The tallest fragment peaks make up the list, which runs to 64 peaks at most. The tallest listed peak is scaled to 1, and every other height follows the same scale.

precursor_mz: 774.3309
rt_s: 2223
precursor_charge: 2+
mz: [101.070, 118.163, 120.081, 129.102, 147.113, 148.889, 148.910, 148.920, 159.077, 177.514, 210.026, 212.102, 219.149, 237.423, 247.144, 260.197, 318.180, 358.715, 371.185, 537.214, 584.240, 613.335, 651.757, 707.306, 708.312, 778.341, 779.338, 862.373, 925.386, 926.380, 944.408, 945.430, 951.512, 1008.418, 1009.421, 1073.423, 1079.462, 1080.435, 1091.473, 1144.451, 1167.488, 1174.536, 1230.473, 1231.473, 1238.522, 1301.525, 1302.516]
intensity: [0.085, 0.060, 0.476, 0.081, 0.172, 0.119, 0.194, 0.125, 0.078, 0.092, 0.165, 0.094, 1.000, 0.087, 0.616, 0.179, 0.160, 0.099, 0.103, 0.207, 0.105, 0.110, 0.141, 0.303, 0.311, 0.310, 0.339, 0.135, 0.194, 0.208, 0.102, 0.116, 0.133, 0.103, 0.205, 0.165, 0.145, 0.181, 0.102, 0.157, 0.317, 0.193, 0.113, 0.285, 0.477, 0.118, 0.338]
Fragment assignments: Imm-F = 120.081, y1-H2O = 129.102, y1 = 147.113, a2 = 219.149, b2 = 247.144, y2 = 260.197, b3 = 318.180, y6 = 707.306, y7 = 778.341, y8 = 925.386, y9-CH4SO = 1008.418, y11 = 1230.473, y12 = 1301.525
Call: FVASAM[Oxidation]M[Oxidation]AGC[Carbamidomethyl]DDLK - 0.99
Modified residues: oxidation on M6, oxidation on M7 and carbamidomethylation on C10
Chemical formula: C63H102N16O23S3
Bond coverage: 7 of 13
Protein: Eukaryotic translation initiation factor 3 subunit 7, putative (TGME49_317720, A0A125YUR1)
Taxon: Toxoplasma gondii

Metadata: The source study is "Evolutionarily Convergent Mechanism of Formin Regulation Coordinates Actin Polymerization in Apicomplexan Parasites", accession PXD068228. Sample origin: Toxoplasma gondii ME49. Experimental condition: strain: ME49; extract: in-gel tryptic digest. Digestion of the proteins employed trypsin. MS/MS acquired on Orbitrap Eclipse.